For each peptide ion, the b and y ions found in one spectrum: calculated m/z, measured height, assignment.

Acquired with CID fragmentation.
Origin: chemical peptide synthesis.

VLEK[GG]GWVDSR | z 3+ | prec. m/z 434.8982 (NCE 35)
545.767/1.00 <y8^2>
414.224/0.67 <b6^2>
377.178/0.64 <y3>
476.246/0.54 <y4>
463.758/0.29 <b7^2>
213.160/0.28 <b2>
602.309/0.26 <y9^2>
262.151/0.20 <y2>
342.202/0.14 <b3>
321.184/0.13 <b5^2>
481.246/0.12 <y7^2>
827.441/0.10 <b6>
521.272/0.08 <b8^2>
584.340/0.08 <b4>
238.627/0.07 <y4^2>
175.119/0.06 <y1>
331.666/0.06 <y5^2>
292.674/0.05 <b4^2>
641.362/0.04 <b5>
719.347/0.04 <y6>
662.326/0.03 <y5>
360.177/0.02 <y6^2>
189.093/0.01 <y3^2>

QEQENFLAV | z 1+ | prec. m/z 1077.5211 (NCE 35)
960.442/1.00 <b8>
889.405/0.70 <b7>
776.321/0.21 <b6>
820.420/0.11 <y7>
629.253/0.08 <b5>
515.210/0.06 <b4>
386.167/0.02 <b3>

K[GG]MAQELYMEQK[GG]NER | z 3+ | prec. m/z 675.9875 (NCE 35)
619.781/1.00 <b9^2>
826.888/0.54 <y12^2>
815.408/0.42 <b6>
788.401/0.34 <y5>
917.444/0.34 <y6>
978.471/0.34 <b7>
418.204/0.32 <y3>
660.342/0.29 <y4>
524.746/0.25 <y7^2>
606.277/0.25 <y8^2>
804.879/0.20 <b11^2>
662.819/0.16 <y9^2>
727.341/0.16 <y10^2>
702.324/0.15 <b5>
374.186/0.14 <b2>
555.260/0.14 <b8^2>
926.422/0.14 <b13^2>
1048.484/0.14 <y7>
459.225/0.13 <y6^2>
892.409/0.13 <y13^2>
445.223/0.12 <b3>
1211.547/0.12 <y8>
791.370/0.09 <y11^2>
573.281/0.08 <b4>
1109.512/0.08 <b8>
1238.554/0.08 <b9>
683.810/0.07 <b10^2>
861.901/0.07 <b12^2>
304.162/0.06 <y2>
489.739/0.06 <b7^2>
351.666/0.05 <b5^2>
408.208/0.05 <b6^2>
394.704/0.04 <y5^2>
287.144/0.03 <b4^2>
223.115/0.02 <b3^2>

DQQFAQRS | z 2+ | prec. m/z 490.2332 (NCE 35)
437.712/1.00 <b7^2>
608.315/0.84 <y5>
736.374/0.80 <y6>
461.247/0.63 <y4>
244.093/0.42 <b2>
390.210/0.34 <y3>
519.220/0.34 <b4>
372.151/0.31 <b3>
262.151/0.27 <y2>
590.257/0.22 <b5>
718.315/0.17 <b6>
368.690/0.09 <y6^2>
432.720/0.07 <y7^2>
874.417/0.03 <b7>

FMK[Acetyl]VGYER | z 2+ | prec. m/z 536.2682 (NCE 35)
623.315/1.00 <y5>
449.222/0.97 <b3>
524.246/0.93 <y4>
793.420/0.85 <y6>
397.214/0.26 <y6^2>
548.290/0.18 <b4>
462.734/0.16 <y7^2>
279.116/0.12 <b2>
467.225/0.11 <y3>
304.162/0.05 <y2>
605.312/0.05 <b5>
768.375/0.04 <b6>
897.417/0.04 <b7>
924.461/0.04 <y7>
175.119/0.03 <y1>

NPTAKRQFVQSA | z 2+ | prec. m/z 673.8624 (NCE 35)
616.841/1.00 <y11^2>
1042.579/0.86 <b9>
585.823/0.66 <b10^2>
629.339/0.66 <b11^2>
568.315/0.61 <y10^2>
943.511/0.42 <b8>
835.442/0.41 <y7>
963.537/0.41 <y8>
1034.574/0.41 <y9>
521.793/0.19 <b9^2>
551.282/0.16 <y5>
796.442/0.16 <b7>
1135.622/0.15 <y10>
305.146/0.12 <y3>
512.283/0.09 <b5>
313.151/0.08 <b3>
517.791/0.08 <y9^2>
212.103/0.07 <b2>
384.188/0.07 <b4>
472.259/0.05 <b8^2>
398.725/0.04 <b7^2>
404.214/0.04 <y4>
1170.638/0.03 <b10>
482.272/0.01 <y8^2>